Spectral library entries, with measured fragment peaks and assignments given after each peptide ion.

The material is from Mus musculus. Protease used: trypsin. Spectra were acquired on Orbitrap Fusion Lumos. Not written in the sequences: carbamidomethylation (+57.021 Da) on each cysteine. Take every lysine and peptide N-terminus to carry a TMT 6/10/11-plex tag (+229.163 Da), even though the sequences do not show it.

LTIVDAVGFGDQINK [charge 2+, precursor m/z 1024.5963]
230.171:100% (whole tag)
771.483:55% (b5)
444.303:50% (b2)
343.255:34% (b1)
557.387:26% (b3)
490.320:23% (y2)
315.260:21% (a1)
842.520:21% (b6)
376.277:19% (y1)
731.463:13% (y4)
656.456:13% (b4)
529.392:11% (a3)
400.277:11%
1107.601:10% (y8)
603.404:8% (y3)
188.160:8%
416.308:8% (a2)
426.292:8% (b2-H2O)
941.588:8% (b7)
903.511:8% (y6)
714.437:8% (y4-NH3)
539.376:6% (b3-H2O)
998.610:6% (b8)
1277.706:5% (y10)
186.153:5%
513.361:4%
173.150:4%
473.293:4% (y2-NH3)
176.160:4%
187.144:4% (internal TI-CO)
1050.579:4% (y7)
1317.729:3% (b11)
229.167:3%
215.139:3% (internal TI)
628.461:3% (a4)
120.081:3% (Imm-F)
286.140:3% (internal VDA)
1206.667:3% (y9)
400.313:3%
301.115:3% (internal GDQ)
248.181:3%
485.366:3%
814.525:2% (a6)
913.593:2% (a7)
713.452:2% (y4-H2O)
1392.735:2% (y11)
313.245:2%
175.157:2%
377.146:2% (internal GFGD)
138.055:2%
846.490:2% (y5)
753.472:2% (b5-H2O)
770.484:2%
177.103:2% (internal GF-CO)
244.093:2% (internal DQ)
320.125:2% (internal FGD)
205.097:2% (internal GF)
699.497:2%
505.206:2%
328.187:2% (internal IVD)
330.271:2%
511.382:2%
229.187:1%
443.299:1%
Match confidence: very strong

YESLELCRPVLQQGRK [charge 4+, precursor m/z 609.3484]
230.171:100% (whole tag)
577.865:81% (y8++)
851.436:66% (b5)
693.376:58%
759.753:45%
544.367:44%
376.277:42% (y1)
722.394:36% (b4)
418.746:29%
522.277:27% (b2)
693.042:26%
727.919:24% (y10-NH3++ isotope)
136.076:23% (Imm-Y)
572.373:23% (y3-NH3)
727.418:22% (y10-NH3++)
528.986:21% (y11+++ isotope)
495.783:21%
528.651:20% (y11+++)
784.461:18% (y11-NH3++ isotope)
755.081:17%
724.894:17%
738.892:16% (b10++)
759.419:16%
300.113:15%
454.264:15%
647.904:14% (y9-NH3++ isotope)
736.074:14%
640.830:14% (b8++)
472.298:14%
638.705:14%
783.960:13% (y11-NH3++)
795.934:13% (b11++ isotope)
754.078:13%
305.182:12%
393.235:12% (b1)
647.403:12% (y9-NH3++)
133.043:12% (Imm-C(cam))
795.435:12% (b11++)
964.521:11% (b6)
700.431:11% (y4-NH3)
169.134:11%
1063.072:11%
248.181:11%
694.398:11% (a4)
447.314:11%
823.441:11% (a5)
961.500:11%
479.804:11% (y6++)
797.464:10%
957.553:10%
949.040:10%
848.481:10% (y12-NH3++)
999.604:10%
960.498:10%
781.937:9%
591.299:9% (b3-H2O)
1013.562:9%
1060.062:9%
859.462:9% (b12++)
1022.074:9%
655.399:9%
781.436:8%
681.386:8% (y15+++)
997.597:7%
Match confidence: very strong